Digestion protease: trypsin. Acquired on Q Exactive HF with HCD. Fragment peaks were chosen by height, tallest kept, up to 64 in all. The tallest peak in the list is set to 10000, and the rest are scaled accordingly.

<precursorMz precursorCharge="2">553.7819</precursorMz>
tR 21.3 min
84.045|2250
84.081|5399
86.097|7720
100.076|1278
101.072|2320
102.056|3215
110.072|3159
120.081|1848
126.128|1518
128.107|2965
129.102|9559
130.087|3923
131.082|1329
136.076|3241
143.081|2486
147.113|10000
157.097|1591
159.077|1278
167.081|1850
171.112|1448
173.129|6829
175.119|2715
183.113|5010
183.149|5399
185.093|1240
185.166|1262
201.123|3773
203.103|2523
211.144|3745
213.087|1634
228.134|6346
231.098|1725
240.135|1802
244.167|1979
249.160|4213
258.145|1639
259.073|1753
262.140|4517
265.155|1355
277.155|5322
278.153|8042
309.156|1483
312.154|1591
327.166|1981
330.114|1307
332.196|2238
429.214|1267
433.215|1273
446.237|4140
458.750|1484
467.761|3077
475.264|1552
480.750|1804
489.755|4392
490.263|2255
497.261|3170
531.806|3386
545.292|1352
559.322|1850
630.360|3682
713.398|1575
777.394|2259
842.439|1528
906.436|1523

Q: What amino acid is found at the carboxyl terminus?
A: Lysine, symbol K.

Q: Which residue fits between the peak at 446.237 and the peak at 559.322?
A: The peaks are 113.085 apart, matching leucine or isoleucine (L/I) with residue mass 113.084.

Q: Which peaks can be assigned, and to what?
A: 147.11: y1 +K; 332.20: y3 +GQ; 446.24: y4 +N; 559.32: y5 +I; 630.36: y6 +A; 777.39: y7 +M(+15.99); 906.44: y8 +E; 201.12: b2 +VT; 129.10: y1-H2O; 130.09: y1-NH3; 258.15: y2-NH3; 429.21: y4-NH3; 713.40: y7-CH4SO; 842.44: y8-CH4SO; 183.11: b2-H2O; 312.15: b3-H2O; 173.13: a2; 84.05: Imm-E-H2O; 84.08: Imm-K-NH3; 86.10: Imm-L/I; 101.07: Imm-Q; 102.06: Imm-E

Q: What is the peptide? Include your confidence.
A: VTEM(+15.99)AINGQK [secure, 99%]

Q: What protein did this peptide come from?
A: Serine palmitoyltransferase 1 (sptl-1, P91079, Caenorhabditis elegans), residues 354 to 363.